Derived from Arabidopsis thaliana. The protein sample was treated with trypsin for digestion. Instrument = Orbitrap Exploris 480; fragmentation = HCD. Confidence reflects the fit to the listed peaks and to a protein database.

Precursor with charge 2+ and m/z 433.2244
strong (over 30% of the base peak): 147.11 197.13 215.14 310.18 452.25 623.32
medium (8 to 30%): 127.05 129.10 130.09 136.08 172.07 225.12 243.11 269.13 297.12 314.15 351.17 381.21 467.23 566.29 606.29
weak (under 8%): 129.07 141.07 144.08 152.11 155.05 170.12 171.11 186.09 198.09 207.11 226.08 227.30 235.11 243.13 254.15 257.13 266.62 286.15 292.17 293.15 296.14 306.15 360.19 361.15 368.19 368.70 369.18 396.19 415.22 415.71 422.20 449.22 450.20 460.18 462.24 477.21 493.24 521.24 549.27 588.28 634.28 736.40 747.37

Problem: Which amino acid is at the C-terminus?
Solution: The residue is lysine (K).

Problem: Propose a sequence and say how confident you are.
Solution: ELGNAAYK, probability 99%

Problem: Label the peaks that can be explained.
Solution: 129.10 [y1-H2O], 130.09 [y1-NH3], 136.08 [immonium Y], 144.08 [int(GN-CO)], 147.11 [y1], 171.11 [int(LG)], 172.07 [int(GN)], 186.09 [int(NA)], 207.11 [int(AY-CO)], 215.14 [a2], 225.12 [b2-H2O], 235.11 [int(AY)], 243.11 [int(GNA)], 243.13 [b2], 257.13 [int(NAA)], 292.17 [y2-H2O], 293.15 [y2-NH3], 306.15 [int(AAY)], 310.18 [y2], 314.15 [int(GNAA)], 360.19 [y7-NH3(2+)], 368.70 [y7(2+)], 381.21 [y3], 396.19 [b4-H2O], 452.25 [y4], 467.23 [b5-H2O], 549.27 [y5-NH3], 566.29 [y5], 606.29 [y6-NH3], 623.32 [y6], 736.40 [y7]

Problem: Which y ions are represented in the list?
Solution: y1, y2, y3, y4, y5, y6 and y7.